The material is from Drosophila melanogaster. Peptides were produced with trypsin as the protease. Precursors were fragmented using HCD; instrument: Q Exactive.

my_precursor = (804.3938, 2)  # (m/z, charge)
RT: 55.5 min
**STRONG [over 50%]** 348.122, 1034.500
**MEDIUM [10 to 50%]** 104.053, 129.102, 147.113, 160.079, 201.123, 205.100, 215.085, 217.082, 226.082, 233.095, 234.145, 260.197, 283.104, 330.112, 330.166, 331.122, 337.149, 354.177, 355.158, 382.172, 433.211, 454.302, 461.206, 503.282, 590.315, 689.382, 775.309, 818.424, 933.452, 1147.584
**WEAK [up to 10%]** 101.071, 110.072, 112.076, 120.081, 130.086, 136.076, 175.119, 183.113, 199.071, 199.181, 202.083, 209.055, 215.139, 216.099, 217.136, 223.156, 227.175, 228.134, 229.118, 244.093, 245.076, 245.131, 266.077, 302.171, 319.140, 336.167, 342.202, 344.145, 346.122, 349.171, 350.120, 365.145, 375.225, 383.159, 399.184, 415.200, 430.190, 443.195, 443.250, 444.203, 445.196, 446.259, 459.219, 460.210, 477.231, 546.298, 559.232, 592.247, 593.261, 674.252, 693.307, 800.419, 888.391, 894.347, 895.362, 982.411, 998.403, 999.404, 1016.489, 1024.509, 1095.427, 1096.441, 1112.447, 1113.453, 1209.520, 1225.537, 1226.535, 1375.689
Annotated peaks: 147.113 [y_1 +K] | 260.197 [y_2 +L] | 375.225 [y_3 +D] | 446.259 [y_4 +A] | 503.282 [y_5 +G] | 590.315 [y_6 +S] | 689.382 [y_7 +V] | 818.424 [y_8 +E] | 933.452 [y_9 +N(deam)] | 1034.500 [y_10 +T] | 1147.584 [y_11 +I] | 1375.689 [y_13 +DI] | 233.095 [b_2 +MT] | 348.122 [b_3 +D] | 461.206 [b_4 +I] | 129.102 [y_1-H2O] | 130.086 [y_1-NH3] | 800.419 [y_8-H2O] | 1016.489 [y_10-H2O] | 215.085 [b_2-H2O] | 330.112 [b_3-H2O] | 443.195 [b_4-H2O] | 205.100 [a_2] | 433.211 [a_4] | 199.071 [int TD-H2O] | 199.181 [int II-CO] | 201.123 [int DI-CO] | 215.139 [int IT] | 216.099 [int SGA] | 217.082 [int TD] | 227.175 [int II] | 229.118 [int DI] | 244.093 [int GAD] | 245.076 [int N(deam)E] | 330.166 [int TDI] | 331.122 [int SGAD] | 342.202 [int DII] | 344.145 [int N(deam)EV] | 346.122 [int TN(deam)E] | 443.250 [int TDII] | 445.196 [int TN(deam)EV] | 104.053 [immonium M]
Proposed sequence: MTDIITN(deam)EVSGADLK
Certainty: very strong
Other candidates: -
Modifications: deamidation on N7
Calculated mass: 1606.7760 Da
Error: -1.8 ppm
Share of listed intensity explained: 61%
Backbone bonds with an ion: 13 of 14
Protein: Small ribosomal subunit protein eS1 (RpS3A, P55830)
Protein positions: 171-185
Organism: Drosophila melanogaster
Neutral mass: 1606.773 Da
Residues whose order the peaks leave open: M1-T2